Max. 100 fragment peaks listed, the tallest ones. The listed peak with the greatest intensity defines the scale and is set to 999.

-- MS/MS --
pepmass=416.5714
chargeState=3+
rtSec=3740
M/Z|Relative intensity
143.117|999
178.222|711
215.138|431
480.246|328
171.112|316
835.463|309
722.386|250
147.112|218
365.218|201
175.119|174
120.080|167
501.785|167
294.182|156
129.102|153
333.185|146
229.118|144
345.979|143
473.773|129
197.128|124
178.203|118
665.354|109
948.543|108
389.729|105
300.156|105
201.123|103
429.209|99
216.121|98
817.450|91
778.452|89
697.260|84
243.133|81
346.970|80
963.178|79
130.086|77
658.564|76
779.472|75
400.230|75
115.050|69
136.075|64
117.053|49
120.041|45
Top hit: AVEILK[+114.0429]DAFK
Conf.: 0.99
PTMs: a diglycine remnant of ubiquitin on K6; Chemical formula: C57H94N14O17; Calculated mass: 1246.6921 Da; Precursor error: +0.2 ppm; Backbone bonds with an ion: 8 of 9; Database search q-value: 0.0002; Source protein: Ubiquitin carboxyl-terminal hydrolase 25 (USP25, Q9UHP3); Protein positions: 245-254; Organism: Homo sapiens
Ions assigned: imm F (120.080); y1-H2O (129.102); y1-NH3 (130.086); a2 (143.117); y1 (147.112); b2 (171.112); VE-CO internal (201.123); EI-CO internal (215.138); VE internal (229.118); EI internal (243.133); y2 (294.182); b3 (300.156); y3 (365.218); K[+114.0429]DA internal (429.209); y4 (480.246); y5 (722.386); y6-H2O (817.450); y6 (835.463); y7 (948.543)

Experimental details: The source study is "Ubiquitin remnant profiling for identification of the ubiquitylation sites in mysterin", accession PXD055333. This one is from Homo sapiens. Conditions of this sample: strain: HEK293T; material: cells; genotype: mysterin RING finger and ATPase mutant (H4014N/K2426A/K2775A) overexpression; extract: K-ε-GG ubiquitin remnant peptide enrichment. Protein cleavage by trypsin. Tandem mass spectra were obtained on Orbitrap Fusion Lumos by means of HCD fragmentation.